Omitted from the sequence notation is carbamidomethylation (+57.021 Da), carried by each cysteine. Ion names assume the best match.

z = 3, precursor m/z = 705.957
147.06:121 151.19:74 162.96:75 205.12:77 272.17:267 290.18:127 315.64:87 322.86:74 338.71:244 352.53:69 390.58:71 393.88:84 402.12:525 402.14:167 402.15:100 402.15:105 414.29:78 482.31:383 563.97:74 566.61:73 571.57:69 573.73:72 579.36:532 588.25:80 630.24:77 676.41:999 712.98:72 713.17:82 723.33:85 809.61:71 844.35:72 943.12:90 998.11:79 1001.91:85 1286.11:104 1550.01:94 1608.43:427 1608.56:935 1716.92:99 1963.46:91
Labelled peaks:
y2+ 272.17
y4+ 482.31
y5+ 579.36
y5++ 290.18
y6+ 676.41
y6++ 338.71
Best candidate: GDQPAASGDS(+79.97)DDDEPPPLPR (confidence 0.30) / GDQPAAS(+79.97)GDSDDDEPPPLPR (confidence 0.30)

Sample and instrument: The sample derives from Homo sapiens. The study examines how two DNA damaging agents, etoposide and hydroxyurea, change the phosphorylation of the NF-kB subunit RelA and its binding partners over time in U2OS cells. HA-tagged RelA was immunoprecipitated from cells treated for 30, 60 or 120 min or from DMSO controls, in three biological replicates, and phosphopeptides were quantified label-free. The proteins were cleaved with trypsin. MS/MS on Q Exactive HF, fragmentation by CID.